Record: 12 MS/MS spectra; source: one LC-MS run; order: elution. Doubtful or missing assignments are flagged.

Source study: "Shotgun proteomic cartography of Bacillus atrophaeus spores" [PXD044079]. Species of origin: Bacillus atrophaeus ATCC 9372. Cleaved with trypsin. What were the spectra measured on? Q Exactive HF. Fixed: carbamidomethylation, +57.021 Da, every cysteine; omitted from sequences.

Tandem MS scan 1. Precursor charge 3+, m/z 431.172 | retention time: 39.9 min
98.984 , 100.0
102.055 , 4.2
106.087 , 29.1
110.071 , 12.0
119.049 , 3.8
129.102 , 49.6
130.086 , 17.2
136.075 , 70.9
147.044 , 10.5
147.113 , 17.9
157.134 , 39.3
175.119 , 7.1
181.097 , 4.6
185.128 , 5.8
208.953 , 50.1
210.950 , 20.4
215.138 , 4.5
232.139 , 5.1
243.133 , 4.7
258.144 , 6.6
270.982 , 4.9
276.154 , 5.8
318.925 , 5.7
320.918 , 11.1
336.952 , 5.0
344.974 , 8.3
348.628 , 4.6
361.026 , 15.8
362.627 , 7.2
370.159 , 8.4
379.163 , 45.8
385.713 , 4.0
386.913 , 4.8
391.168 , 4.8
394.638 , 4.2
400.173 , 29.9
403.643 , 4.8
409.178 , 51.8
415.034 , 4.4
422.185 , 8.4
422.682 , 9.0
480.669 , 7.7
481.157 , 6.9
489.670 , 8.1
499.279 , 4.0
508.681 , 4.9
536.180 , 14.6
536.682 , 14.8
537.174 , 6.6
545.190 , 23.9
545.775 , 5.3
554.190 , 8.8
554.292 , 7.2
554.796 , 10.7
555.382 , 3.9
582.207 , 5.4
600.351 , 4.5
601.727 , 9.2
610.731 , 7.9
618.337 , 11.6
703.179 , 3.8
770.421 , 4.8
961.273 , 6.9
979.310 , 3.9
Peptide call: ALEGDAEYEEK with a calcium ion in place of two protons (+37.947 Da) (unlocalised)
ID confidence: 90%
Taxon: Bacillus atrophaeus
Precursor neutral mass: 1290.494 Da
Assignments:
imm(E): 102.055
y1-H2O: 129.102
y1-NH3: 130.086
imm(Y): 136.075
y1: 147.113
a2: 157.134
b2: 185.128
y2-H2O: 258.144
y2: 276.154
y6-H2O²⁺: 394.638
y6²⁺: 403.643
y8-H2O²⁺: 480.669
y8-NH3²⁺: 481.157
y8²⁺: 489.670
y9-H2O²⁺: 545.190
y9²⁺: 554.190
y10-H2O²⁺: 601.727
y10²⁺: 610.731

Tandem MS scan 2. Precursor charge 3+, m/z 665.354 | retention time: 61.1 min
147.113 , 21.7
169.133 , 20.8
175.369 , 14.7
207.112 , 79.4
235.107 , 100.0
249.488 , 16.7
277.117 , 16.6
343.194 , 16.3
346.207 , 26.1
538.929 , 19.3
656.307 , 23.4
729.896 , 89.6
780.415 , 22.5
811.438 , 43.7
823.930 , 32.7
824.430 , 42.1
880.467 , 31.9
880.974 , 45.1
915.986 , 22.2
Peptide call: YAISTPVEKQ[Deamidated]SAASTIAQK
ID confidence: 70%
Runners-up: YAISTPVEKQSAASTIAQ[Deamidated]K 5%; none of these 25%
These differ only in where the modification sits.
Precursor neutral mass: 1993.040 Da
Assignments (best match):
y1: 147.113
a2: 207.112
b2: 235.107
y3: 346.207
y14²⁺: 729.896
y15²⁺: 780.415
y16²⁺: 823.930
y16²⁺ isotope: 824.430
y17²⁺: 880.467
y17²⁺ isotope: 880.974
y18²⁺: 915.986

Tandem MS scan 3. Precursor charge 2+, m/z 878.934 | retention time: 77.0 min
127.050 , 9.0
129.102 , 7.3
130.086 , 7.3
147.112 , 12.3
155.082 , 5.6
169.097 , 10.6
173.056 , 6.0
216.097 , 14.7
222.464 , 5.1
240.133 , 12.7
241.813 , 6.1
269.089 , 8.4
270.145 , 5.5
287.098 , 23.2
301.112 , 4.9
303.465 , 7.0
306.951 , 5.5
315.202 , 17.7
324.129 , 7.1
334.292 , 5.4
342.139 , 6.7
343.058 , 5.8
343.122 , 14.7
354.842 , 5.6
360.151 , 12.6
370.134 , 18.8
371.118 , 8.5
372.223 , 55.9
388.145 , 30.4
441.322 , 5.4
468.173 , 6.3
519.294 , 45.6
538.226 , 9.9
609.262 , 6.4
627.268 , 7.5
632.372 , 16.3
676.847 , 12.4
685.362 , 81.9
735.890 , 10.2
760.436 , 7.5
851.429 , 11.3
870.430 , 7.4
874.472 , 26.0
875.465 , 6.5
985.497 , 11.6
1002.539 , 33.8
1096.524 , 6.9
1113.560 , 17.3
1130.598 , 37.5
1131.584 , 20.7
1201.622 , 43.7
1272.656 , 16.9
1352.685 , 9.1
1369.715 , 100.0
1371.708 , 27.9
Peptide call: N[Deamidated]GNTPAAQQNQLFGPAK
ID confidence: 98%
Mods: deamidation on N1
Matched intensity: 83%
Taxon: Bacillus atrophaeus
Precursor neutral mass: 1755.853 Da
Assignments:
y1-H2O: 129.102
y1-NH3: 130.086
y1: 147.112
int. GP: 155.082
int. PA: 169.097
b2: 173.056
int. NT: 216.097
int. PAA: 240.133
b3-H2O: 269.089
int. TPA: 270.145
b3: 287.098
y3: 315.202
a4: 360.151
b4-H2O: 370.134
b4-NH3: 371.118
y4: 372.223
b4: 388.145
b5-NH3: 468.173
y5: 519.294
b6-H2O: 538.226
b7-H2O: 609.262
b7: 627.268
y6: 632.372
y13-NH3²⁺: 676.847
y13²⁺: 685.362
y14²⁺: 735.890
y7: 760.436
p-NH3²⁺: 870.430
y8: 874.472
y9-NH3: 985.497
y9: 1002.539
y10-NH3: 1113.560
y10: 1130.598
y11: 1201.622
y12: 1272.656
y13-NH3: 1352.685
y13: 1369.715

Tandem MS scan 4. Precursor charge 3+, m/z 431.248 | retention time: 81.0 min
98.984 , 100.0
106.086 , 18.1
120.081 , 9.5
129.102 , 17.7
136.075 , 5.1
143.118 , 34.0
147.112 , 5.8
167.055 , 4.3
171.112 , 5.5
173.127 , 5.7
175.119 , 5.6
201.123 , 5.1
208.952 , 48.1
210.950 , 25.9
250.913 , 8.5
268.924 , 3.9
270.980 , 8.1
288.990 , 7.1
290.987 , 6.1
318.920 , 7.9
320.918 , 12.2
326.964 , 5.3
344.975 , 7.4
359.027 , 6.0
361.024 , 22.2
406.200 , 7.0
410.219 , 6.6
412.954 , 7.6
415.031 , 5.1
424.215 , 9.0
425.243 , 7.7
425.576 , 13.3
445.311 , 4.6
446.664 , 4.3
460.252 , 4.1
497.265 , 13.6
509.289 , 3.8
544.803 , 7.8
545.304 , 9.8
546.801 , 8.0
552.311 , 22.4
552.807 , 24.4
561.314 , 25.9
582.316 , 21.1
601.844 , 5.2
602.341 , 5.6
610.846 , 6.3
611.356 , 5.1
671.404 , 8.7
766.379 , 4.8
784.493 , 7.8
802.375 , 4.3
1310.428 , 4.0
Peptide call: unknown
Precursor neutral mass: 1290.722 Da

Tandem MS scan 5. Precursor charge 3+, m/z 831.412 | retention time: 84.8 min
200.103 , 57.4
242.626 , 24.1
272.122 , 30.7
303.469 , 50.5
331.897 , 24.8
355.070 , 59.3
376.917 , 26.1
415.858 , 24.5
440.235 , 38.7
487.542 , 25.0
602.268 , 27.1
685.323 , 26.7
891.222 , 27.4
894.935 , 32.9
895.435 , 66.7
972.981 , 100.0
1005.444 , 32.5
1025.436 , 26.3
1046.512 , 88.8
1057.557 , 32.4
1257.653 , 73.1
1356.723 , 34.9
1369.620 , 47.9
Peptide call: EAAQFGVETSDVSLNFEKVQHR as its M+1 isotope
ID confidence: 90%
Mods: none
Matched intensity: 60%
Taxon: Bacillus atrophaeus
Precursor neutral mass: 2491.214 Da (M+1 peak)
Assignments:
int. AQ: 200.103
b3: 272.122
y3: 440.235
b7-H2O: 685.323
y15²⁺: 894.935
y15²⁺ isotope: 895.435
y17²⁺: 972.981
y18²⁺: 1046.512
y8: 1057.557
y10: 1257.653
y11: 1356.723

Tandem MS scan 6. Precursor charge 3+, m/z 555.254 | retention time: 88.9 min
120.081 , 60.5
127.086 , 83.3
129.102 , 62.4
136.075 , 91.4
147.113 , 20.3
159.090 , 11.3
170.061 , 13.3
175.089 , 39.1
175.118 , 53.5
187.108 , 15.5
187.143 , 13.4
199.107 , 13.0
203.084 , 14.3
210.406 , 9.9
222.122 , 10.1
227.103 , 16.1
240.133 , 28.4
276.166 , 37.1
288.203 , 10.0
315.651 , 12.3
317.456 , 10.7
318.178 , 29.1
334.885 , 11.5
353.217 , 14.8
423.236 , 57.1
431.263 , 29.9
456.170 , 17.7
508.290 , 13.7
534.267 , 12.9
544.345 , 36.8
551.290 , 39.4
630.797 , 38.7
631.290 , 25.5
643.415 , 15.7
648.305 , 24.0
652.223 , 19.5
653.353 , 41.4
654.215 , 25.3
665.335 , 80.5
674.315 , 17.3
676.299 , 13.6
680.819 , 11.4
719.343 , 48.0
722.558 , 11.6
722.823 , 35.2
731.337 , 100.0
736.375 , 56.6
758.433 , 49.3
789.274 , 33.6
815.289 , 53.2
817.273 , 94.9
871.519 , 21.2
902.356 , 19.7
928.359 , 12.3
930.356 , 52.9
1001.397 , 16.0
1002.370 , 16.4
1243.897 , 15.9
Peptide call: AMNSPEYIANQFTR, carrying a sodium ion in place of a proton (+21.982 Da) at an undetermined site
ID confidence: 90%
Taxon: Bacillus atrophaeus
Precursor neutral mass: 1662.740 Da
Assignments:
imm(F): 120.081
imm(Y): 136.075
a2: 175.089
y1: 175.118
b2: 203.084
y2: 276.166
y3: 423.236
y4-NH3: 534.267
y4: 551.290
y10²⁺: 630.797
y5-NH3: 648.305
y5: 665.335
y11²⁺: 674.315
y6-NH3: 719.343
y12-NH3²⁺: 722.823
y12²⁺: 731.337
y6: 736.375
b7: 815.289

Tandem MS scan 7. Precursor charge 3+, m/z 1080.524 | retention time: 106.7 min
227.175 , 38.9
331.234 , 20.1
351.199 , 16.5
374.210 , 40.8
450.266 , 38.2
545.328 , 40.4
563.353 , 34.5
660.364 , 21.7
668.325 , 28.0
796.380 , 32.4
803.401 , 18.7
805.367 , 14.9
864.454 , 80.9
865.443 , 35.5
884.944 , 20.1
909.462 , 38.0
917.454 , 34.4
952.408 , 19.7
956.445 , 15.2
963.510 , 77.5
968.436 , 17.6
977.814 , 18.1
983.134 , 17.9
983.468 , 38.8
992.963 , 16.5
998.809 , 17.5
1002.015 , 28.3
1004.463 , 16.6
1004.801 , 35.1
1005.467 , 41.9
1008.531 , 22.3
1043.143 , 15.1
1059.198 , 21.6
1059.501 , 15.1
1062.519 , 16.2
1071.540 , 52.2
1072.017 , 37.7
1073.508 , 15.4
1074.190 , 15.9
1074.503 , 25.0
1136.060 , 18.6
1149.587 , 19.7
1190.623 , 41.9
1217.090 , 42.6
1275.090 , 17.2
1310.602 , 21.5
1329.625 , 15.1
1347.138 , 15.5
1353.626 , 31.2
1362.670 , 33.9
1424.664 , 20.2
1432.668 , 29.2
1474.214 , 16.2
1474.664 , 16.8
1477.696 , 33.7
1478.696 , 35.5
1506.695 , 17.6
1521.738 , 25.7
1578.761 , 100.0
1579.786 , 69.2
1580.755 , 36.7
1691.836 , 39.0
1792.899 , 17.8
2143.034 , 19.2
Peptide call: IIM[Oxidation]GTSADYKPFEYKDGDN[Deamidated]IVGFDVDLAK as its M+1 isotope
ID confidence: 80%
Runners-up: IIM[Oxidation]GTSADYKPFEYKDGDNIVGFDVDLAK as its M+2 isotope 10%
Either deamidation, or the instrument picked a heavier isotope.
Taxon: Bacillus atrophaeus
Precursor neutral mass: 3238.550 Da (M+1 peak)
Assignments (best match):
b2: 227.175
y3: 331.234
b3: 374.210
y5: 545.328
y6: 660.364
b8: 805.367
y8: 864.454
y9: 963.510
b9: 968.436
y27³⁺: 1004.801
y19²⁺: 1072.017
p-H2O³⁺: 1074.190
p-NH3³⁺: 1074.503
y20²⁺: 1136.060
y22²⁺: 1275.090
y23²⁺: 1310.602
y26-NH3²⁺: 1424.664
y14: 1478.696
y27²⁺: 1506.695
y19: 2143.034

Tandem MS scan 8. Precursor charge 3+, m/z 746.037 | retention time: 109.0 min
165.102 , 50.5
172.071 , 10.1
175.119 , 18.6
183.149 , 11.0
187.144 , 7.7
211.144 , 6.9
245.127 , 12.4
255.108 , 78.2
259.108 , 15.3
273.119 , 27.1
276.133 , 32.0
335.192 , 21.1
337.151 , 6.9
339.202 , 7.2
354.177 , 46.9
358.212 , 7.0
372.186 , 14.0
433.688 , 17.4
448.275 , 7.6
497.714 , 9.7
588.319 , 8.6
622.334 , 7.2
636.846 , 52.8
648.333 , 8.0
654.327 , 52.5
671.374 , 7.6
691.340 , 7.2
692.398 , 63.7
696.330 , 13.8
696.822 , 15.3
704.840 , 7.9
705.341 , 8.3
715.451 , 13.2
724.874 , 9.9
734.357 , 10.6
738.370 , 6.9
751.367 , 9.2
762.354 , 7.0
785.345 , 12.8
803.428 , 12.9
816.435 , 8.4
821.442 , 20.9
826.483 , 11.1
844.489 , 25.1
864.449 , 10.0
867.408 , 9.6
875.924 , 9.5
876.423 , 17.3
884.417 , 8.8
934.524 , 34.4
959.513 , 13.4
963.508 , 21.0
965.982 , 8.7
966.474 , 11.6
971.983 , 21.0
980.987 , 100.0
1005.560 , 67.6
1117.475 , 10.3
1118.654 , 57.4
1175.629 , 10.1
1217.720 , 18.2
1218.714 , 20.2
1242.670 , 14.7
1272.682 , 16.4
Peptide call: FQPIQVDQPSVDESVQILR, carrying a calcium ion in place of two protons (+37.947 Da) at an undetermined site
ID confidence: 40%
Runners-up: none of these 60%
Precursor neutral mass: 2235.089 Da
Assignments:
y1: 175.119
b2-NH3: 259.108
b2: 276.133
int. QPI: 339.202
y17³⁺: 654.327
y6: 715.451
y13²⁺: 762.354
y7-H2O: 826.483
y7: 844.489
y15-NH3²⁺: 867.408
y15²⁺: 875.924
y15²⁺ isotope: 876.423
y8: 959.513
y17-H2O²⁺: 971.983
y17²⁺: 980.987
y11: 1242.670

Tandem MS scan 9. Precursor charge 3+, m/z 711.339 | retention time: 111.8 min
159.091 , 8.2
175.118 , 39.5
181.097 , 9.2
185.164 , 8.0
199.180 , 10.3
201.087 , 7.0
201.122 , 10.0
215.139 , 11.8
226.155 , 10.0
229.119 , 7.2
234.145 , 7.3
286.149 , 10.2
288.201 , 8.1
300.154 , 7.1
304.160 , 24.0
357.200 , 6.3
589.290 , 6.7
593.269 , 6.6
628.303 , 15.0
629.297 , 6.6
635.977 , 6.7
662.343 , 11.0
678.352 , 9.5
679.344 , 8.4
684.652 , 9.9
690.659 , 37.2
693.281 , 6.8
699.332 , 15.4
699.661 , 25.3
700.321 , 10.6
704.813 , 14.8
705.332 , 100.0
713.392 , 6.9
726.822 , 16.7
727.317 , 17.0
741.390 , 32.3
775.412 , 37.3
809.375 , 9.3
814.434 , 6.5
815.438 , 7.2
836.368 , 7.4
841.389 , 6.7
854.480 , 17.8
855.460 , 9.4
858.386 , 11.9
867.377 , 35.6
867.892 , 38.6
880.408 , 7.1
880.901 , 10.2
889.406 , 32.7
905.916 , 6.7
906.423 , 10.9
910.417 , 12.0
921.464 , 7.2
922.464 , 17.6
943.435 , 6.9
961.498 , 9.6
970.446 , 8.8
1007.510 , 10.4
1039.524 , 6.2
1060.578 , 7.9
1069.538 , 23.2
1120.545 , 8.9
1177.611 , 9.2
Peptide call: EPKPLDFFPLTVNYEER, carrying a calcium ion in place of two protons (+37.947 Da) at an undetermined site
ID confidence: 40%
Runners-up: none of these 60%
Precursor neutral mass: 2130.995 Da
Assignments:
y1: 175.118
y2-H2O: 286.149
y2: 304.160
y14³⁺: 593.269
y5-NH3: 693.281
y11-NH3²⁺: 699.332
p-H2O³⁺: 705.332
y6: 809.375
b14-H2O²⁺: 841.389
y14-H2O²⁺: 880.408
y14-NH3²⁺: 880.901
y14²⁺: 889.406
b15-H2O²⁺: 905.916
b15-H2O²⁺ isotope: 906.423
y7: 910.417
b16-H2O²⁺: 970.446
y9: 1120.545

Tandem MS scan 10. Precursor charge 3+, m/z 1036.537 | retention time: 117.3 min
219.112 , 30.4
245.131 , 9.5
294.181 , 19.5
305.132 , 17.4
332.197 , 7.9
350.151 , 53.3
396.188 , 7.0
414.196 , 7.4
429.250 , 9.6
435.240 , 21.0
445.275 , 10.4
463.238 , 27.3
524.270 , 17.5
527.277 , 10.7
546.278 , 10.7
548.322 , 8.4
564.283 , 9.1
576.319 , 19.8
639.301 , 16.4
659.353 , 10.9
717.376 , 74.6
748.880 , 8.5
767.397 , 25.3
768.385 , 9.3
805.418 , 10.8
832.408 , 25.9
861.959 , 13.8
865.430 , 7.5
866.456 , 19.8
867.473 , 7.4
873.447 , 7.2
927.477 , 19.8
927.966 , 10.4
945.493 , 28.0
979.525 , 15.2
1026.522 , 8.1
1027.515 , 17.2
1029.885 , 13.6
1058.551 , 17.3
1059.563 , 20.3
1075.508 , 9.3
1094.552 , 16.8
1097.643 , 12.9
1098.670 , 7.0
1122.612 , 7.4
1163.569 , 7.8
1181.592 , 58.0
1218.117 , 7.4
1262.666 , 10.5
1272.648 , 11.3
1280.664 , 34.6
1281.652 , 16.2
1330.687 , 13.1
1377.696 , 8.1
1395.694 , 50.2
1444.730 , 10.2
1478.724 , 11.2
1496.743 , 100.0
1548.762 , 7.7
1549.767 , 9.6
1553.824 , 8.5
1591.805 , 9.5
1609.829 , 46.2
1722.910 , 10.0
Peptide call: DALTLPDIPDSLMIIGGGVIGCEFAGLFGR as its M+3 isotope
ID confidence: 30%
Runners-up: none of these 70%
Precursor neutral mass: 3106.589 Da (M+3 peak)
Assignments:
y15²⁺: 748.880
y16²⁺: 805.418
y17²⁺: 861.959
y18²⁺: 927.477
y15-H2O: 1478.724
y15: 1496.743
y16-H2O: 1591.805
y16: 1609.829
b17: 1722.910

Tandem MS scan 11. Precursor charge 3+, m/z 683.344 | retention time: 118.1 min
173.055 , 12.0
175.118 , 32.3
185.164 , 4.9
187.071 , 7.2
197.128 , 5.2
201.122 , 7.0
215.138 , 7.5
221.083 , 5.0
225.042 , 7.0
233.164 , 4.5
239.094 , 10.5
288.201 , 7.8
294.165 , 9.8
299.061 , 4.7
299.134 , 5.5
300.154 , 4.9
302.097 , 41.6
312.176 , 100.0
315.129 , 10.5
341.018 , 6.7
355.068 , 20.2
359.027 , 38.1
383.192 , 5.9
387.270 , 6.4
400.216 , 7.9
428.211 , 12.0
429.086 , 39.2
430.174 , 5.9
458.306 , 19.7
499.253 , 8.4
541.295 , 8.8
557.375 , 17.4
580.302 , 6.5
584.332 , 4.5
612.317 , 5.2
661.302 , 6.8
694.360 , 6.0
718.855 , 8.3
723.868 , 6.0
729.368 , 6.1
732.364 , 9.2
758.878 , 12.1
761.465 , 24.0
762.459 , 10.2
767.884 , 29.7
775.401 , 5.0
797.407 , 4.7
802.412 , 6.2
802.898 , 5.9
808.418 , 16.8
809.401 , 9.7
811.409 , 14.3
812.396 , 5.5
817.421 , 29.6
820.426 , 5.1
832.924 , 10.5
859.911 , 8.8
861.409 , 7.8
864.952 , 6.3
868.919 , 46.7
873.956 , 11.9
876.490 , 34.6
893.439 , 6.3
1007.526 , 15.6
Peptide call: none found
Precursor neutral mass: 2047.010 Da

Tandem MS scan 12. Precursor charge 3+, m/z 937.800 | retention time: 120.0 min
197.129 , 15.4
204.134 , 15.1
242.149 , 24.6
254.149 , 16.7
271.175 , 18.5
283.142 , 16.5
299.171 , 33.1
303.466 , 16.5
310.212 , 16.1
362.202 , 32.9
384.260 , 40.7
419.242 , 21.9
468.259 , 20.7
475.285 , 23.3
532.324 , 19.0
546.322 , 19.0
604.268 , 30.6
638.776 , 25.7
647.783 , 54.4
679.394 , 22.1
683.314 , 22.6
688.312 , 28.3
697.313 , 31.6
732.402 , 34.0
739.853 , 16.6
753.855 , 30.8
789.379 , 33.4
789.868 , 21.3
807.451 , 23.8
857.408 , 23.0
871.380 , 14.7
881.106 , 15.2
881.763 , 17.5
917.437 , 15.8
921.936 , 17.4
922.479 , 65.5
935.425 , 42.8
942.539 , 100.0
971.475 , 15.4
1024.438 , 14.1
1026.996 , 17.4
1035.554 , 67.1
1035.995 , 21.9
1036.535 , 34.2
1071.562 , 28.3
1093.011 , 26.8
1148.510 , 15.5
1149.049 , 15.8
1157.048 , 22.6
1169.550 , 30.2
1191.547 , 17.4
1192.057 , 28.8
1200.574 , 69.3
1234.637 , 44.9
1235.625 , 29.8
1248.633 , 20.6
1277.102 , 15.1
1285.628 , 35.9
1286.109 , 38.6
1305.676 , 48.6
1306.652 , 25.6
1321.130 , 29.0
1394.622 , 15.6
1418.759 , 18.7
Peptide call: GLAGLSQDQVAESVIAYEPIWAIGTGK + a calcium ion in place of two protons (+37.947 Da) (site open)
ID confidence: 90%
Taxon: Bacillus atrophaeus
Precursor neutral mass: 2810.378 Da
Assignments:
y2: 204.134
b3: 242.149
a4: 271.175
b4: 299.171
y4: 362.202
int. PIWA: 468.259
y5: 475.285
y6: 546.322
y7: 732.402
y17²⁺: 921.936
y9: 942.539
y18²⁺: 971.475
y19-NH3²⁺: 1026.996
y10: 1071.562
y20²⁺: 1093.011
y21²⁺: 1157.048
y22-H2O²⁺: 1191.547
y22-NH3²⁺: 1192.057
y22²⁺: 1200.574
y11: 1234.637
y24-NH3²⁺: 1277.102
y24²⁺: 1285.628
y12: 1305.676
y25²⁺: 1321.130
y13: 1418.759